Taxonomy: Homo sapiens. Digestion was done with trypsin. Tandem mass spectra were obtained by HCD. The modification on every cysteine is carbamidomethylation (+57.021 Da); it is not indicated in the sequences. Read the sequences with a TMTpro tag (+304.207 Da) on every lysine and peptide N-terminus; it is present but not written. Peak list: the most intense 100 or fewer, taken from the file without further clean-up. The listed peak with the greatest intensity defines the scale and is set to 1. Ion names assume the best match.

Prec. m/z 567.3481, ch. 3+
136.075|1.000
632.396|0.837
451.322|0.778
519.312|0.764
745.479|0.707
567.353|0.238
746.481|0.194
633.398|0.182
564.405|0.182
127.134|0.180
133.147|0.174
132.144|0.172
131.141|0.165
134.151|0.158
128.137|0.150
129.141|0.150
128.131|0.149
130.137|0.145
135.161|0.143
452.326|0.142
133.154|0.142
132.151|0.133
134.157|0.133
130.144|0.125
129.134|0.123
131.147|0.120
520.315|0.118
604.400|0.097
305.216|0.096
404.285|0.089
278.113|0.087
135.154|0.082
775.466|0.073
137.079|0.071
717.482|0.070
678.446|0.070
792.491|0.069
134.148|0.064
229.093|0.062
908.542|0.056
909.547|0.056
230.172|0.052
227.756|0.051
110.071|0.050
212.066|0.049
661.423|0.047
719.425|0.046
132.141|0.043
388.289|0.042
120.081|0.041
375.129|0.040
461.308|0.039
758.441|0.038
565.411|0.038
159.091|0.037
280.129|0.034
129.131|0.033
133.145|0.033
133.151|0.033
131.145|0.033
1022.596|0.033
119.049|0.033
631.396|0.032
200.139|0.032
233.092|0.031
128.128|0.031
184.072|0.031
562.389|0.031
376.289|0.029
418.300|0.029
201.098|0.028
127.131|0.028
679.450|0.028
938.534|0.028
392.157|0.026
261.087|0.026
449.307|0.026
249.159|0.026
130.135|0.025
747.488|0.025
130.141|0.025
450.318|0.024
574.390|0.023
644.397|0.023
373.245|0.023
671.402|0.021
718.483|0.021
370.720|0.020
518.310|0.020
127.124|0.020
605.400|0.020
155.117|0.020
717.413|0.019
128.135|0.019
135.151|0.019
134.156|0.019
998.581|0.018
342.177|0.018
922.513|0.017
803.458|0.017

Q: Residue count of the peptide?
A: 9 residues.

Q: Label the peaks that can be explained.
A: tag reporter 127.124, tag reporter 127.131, tag reporter 127.134, tag reporter 128.128, tag reporter 128.131, tag reporter 128.135, tag reporter 128.137, tag reporter 129.131, tag reporter 129.134, tag reporter 129.141, tag reporter 130.135, tag reporter 130.137, tag reporter 130.141, tag reporter 130.144, tag reporter 131.141, tag reporter 131.145, tag reporter 131.147, tag reporter 132.141, tag reporter 132.144, tag reporter 132.151, tag reporter 133.145, tag reporter 133.147, tag reporter 133.151, tag reporter 133.154, tag reporter 134.148, tag reporter 134.151, tag reporter 134.156, tag reporter 134.157, tag reporter 135.151, tag reporter 135.154, tag reporter 135.161, imm Y 136.075, imm Y iso1 137.079, NN-CO internal 201.098, NN internal 229.093, YN internal 278.113, whole tag 305.216, NNI internal 342.177, a1 376.289, YNN internal 392.157, b1 404.285, y1 451.322, y1 iso1 452.326, b2 519.312, b2 iso1 520.315, y2 564.405, y2 iso1 565.411, a3 604.400, a3 iso1 605.400, b3 632.396, b3 iso1 633.398, y3-NH3 661.423, y3 678.446, y3 iso1 679.450, a4 717.482, a4 iso1 718.483, b4 745.479, b4 iso1 746.481, b4 iso2 747.488, y4-NH3 775.466, y4 792.491, b5 908.542, b5 iso1 909.547, y5-NH3 938.534, b6 1022.596

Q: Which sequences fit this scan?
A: VDILYNNIK
Estimated confidence: 99%

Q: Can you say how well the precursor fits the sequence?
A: We calculate m/z 567.3461, so the error is +3.5 ppm.

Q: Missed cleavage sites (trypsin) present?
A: None present.